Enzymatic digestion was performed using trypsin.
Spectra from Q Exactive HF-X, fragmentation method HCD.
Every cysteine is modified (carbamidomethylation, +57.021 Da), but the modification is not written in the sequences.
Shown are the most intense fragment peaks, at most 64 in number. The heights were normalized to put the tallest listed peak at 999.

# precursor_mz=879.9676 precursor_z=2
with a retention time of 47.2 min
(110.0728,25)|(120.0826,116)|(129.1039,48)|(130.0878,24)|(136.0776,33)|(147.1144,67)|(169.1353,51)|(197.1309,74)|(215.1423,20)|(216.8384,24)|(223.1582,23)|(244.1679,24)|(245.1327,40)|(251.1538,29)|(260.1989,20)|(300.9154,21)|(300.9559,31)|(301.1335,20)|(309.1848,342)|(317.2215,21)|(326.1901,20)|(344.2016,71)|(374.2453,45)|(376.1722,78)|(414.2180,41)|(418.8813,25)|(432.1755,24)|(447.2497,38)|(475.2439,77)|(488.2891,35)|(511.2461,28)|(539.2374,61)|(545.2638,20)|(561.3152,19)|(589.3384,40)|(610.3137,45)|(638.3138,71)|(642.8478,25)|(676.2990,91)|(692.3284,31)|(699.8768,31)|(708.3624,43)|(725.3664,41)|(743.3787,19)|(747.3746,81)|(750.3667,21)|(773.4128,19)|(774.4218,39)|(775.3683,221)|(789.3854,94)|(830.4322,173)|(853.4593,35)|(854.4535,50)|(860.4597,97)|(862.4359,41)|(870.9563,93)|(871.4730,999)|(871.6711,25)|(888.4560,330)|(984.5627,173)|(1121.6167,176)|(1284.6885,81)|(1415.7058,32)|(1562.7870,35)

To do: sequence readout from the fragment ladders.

The neutral mass of the precursor (m/z 879.9676, 2+) is 1757.921 Da.

y series, read from the C-terminus, beginning at water plus a proton (19.018):
y1 147.1144: +128.0966 = K
y2 260.1989: +113.0845 = L/I
y3 317.2215: +57.0226 = G
y4 374.2453: +57.0238 = G
y5 488.2891: +114.0438 = N
y6 589.3384: +101.0493 = T
y8 774.4218: +185.0834 = perhaps A + N, or G + Q (order unknown)
y9 871.4730: +97.0512 = P
y10 984.5627: +113.0897 = L/I
y11 1121.6167: +137.0540 = H
y12 1284.6885: +163.0718 = Y
y14 1562.7870: +278.0985 = perhaps D + Y, or F + M (order unknown)
From the last y ion to the whole peptide (MH+): 196.14 = perhaps P + V (order unknown)

b series, read from the N-terminus, beginning at a proton (1.007):
b2 197.1309: +196.1236 = perhaps P + V (order unknown)
b3 344.2016: +147.0707 = F
b4 475.2439: +131.0423 = M
b5 638.3138: +163.0699 = Y
b6 775.3683: +137.0545 = H
b7 888.4560: +113.0877 = L/I

From these steps alone: <196.1236>FMYHLP<185.0834>TNGGLK. Leu and Ile weigh the same, so both are written L.

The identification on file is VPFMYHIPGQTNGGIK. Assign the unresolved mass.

VP accounts for the 196.1236 gap (calc. 196.121).
GQ accounts for the 185.0834 gap (calc. 185.080).
Its calculated mass is 1757.892 Da, and the precursor gives 1757.921.

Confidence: high
Peak annotations:
H immonium	110.0728
F immonium	120.0826
y1-H2O	129.1039
y1-NH3	130.0878
Y immonium	136.0776
y1	147.1144
a2	169.1353
b2	197.1309
int. HI-CO	223.1582
int. PF	245.1327
int. HI	251.1538
y2	260.1989
int. YH	301.1335
y3	317.2215
b3-H2O	326.1901
b3	344.2016
y4	374.2453
int. PFM	376.1722
int. YHI	414.2180
int. MYH	432.1755
a4	447.2497
b4	475.2439
y5	488.2891
int. PFMY	539.2374
int. MYHI	545.2638
y11²⁺	561.3152
y6	589.3384
a5	610.3137
b5	638.3138
y12²⁺	642.8478
int. PFMYH	676.2990
y13²⁺	708.3624
a6	747.3746
b14²⁺	750.3667
y8	774.4218
b6	775.3683
int. PFMYHI	789.3854
y15²⁺	830.4322
y9-H2O	853.4593
y9-NH3	854.4535
a7	860.4597
prec-H2O²⁺	870.9563
y9	871.4730
b7	888.4560
y10	984.5627
y11	1121.6167
y12	1284.6885
y14	1562.7870